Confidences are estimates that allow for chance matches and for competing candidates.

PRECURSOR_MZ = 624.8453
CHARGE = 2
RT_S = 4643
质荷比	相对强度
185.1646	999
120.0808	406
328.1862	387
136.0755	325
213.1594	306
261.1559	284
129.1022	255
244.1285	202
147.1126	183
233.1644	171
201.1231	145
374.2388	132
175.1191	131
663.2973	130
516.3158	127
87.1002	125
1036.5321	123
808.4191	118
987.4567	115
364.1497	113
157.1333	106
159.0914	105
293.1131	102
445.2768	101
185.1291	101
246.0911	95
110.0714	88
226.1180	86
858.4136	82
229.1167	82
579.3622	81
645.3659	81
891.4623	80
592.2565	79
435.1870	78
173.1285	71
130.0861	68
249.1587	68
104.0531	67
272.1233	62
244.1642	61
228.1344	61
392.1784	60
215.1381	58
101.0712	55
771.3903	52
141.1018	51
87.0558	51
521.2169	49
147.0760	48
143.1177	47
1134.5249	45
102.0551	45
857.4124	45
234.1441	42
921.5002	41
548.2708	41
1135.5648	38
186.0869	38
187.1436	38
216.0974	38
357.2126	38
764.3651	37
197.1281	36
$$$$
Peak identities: 147.1126 (y1 +K) | 261.1559 (y2 +N) | 374.2388 (y3 +I) | 445.2768 (y4 +A) | 516.3158 (y5 +A) | 808.4191 (y7 +YE) | 921.5002 (y8 +L) | 1036.5321 (y9 +D) | 213.1594 (b2 +LV) | 328.1862 (b3 +D) | 129.1022 (y1-H2O) | 130.0861 (y1-NH3) | 244.1285 (y2-NH3) | 357.2126 (y3-NH3) | 185.1646 (a2) | 157.1333 (int(AI-CO)) | 185.1291 (int(AI)) | 201.1231 (int(DL-CO)) | 228.1344 (int(IN)) | 229.1167 (int(DL)) | 272.1233 (int(EAA)) | 293.1131 (int(YE)) | 364.1497 (int(YEA)) | 392.1784 (int(DLY)) | 435.1870 (int(YEAA)) | 87.0558 (immonium N) | 102.0551 (immonium E) | 136.0755 (immonium Y)
Possible sequences: {"LVDLYEAAINK": "confident"}
Modified residues: none
Molecular formula: C57H93N13O18
Monoisotopic mass: 1247.6762 Da
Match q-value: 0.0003
Measured neutral mass: 1247.676 Da
Order not fixed by the main ion series: L1-V2, Y5-E6

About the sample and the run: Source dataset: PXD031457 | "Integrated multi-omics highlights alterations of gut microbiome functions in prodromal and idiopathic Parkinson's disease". Conditions of this sample: organism: human gut metagenome; material: feces. Protease for the digest: trypsin. The mass spectrometer was Q Exactive HF.